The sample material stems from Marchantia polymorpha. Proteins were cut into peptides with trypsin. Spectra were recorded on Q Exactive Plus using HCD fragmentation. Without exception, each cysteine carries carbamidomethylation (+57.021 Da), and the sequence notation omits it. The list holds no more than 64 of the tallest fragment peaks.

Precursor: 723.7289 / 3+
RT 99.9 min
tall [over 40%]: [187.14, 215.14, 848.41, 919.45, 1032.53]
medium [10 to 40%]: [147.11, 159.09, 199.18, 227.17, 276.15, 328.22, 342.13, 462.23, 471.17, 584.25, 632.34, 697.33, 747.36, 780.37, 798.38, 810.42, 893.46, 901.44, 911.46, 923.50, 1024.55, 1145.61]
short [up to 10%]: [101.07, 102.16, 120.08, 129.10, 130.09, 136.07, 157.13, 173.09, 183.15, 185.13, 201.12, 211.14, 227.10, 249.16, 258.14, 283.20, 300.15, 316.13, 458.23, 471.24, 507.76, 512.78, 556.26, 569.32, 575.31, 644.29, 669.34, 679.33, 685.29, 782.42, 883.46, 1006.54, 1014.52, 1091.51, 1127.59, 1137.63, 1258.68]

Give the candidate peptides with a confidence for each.
- TLLPEDELIILATDGLWEK (confidence 99%)

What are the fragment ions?
y1-H2O at 129.10 | y1-NH3 at 130.09 | y1 at 147.11 | internal LA-CO at 157.13 | imm. W at 159.09 | internal AT at 173.09 | internal LP-CO at 183.15 | internal LA at 185.13 | a2 at 187.14 | internal LL-CO at 199.18 | internal LP at 211.14 | b2 at 215.14 | internal PE at 227.10 | internal LL at 227.17 | y2-H2O at 258.14 | y2 at 276.15 | internal WE at 316.13 | b3 at 328.22 | internal PED at 342.13 | y3 at 462.23 | internal PEDE at 471.17 | y9-H2O^2 at 507.76 | y4 at 575.31 | internal PEDEL at 584.25 | y5 at 632.34 | b6 at 669.34 | internal PEDELI at 697.33 | y6 at 747.36 | b7-H2O at 780.37 | b7 at 798.38 | y7 at 848.41 | b8-H2O at 893.46 | y8-H2O at 901.44 | b8 at 911.46 | y8 at 919.45 | b9-H2O at 1006.54 | y9-H2O at 1014.52 | b9 at 1024.55 | y9 at 1032.53 | y10-H2O at 1127.59 | b10 at 1137.63 | y10 at 1145.61

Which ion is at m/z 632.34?
You are looking at y5 at m/z 632.34, which corresponds to the last 5 residues (GLWEK), charge 1+.

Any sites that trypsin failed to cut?
Zero missed sites.

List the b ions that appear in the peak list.
b2, b3, b6, b7, b8, b9 and b10.

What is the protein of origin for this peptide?
protein-serine/threonine phosphatase (Mp_7g02800, A0AAF6BVH8), residues 281 to 299; it is shared, with other genes numbering 1.